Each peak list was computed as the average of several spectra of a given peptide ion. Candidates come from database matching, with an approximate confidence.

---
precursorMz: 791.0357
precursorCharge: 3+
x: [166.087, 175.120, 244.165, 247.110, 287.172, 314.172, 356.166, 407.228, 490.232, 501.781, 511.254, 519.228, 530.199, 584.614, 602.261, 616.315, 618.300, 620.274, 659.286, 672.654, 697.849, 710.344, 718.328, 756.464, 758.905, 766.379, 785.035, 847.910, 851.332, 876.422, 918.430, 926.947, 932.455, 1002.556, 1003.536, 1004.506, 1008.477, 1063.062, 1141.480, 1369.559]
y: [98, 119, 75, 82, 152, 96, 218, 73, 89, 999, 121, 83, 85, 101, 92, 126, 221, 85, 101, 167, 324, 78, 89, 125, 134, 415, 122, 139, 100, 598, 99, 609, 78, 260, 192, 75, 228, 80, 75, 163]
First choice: Q[Gln->pyro-Glu]MLYTGYHYNDGPSAVRYPR [0.90]
Modified residues: cyclisation to pyroglutamate on Q1
Molecular formula: C107H151N29O31S
Organism: Escherichia coli
Peak assignments: 175.120: y1, 356.166: b3, 501.781: y9 2+, 519.228: b4, 530.199: int. HYND, 616.315: y11 2+, 620.274: b5, 659.286: b6-H2O, 672.654: y17 3+, 697.849: y12 2+, 710.344: y18 3+, 766.379: y13 2+, 785.035: precursor-H2O 3+, 847.910: y14 2+, 876.422: y15 2+, 918.430: y16-NH3 2+, 926.947: y16 2+, 1002.556: y9, 1008.477: y17 2+, 1369.559: b11

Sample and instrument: The sample under study is from Escherichia coli. Dissociation method: HCD.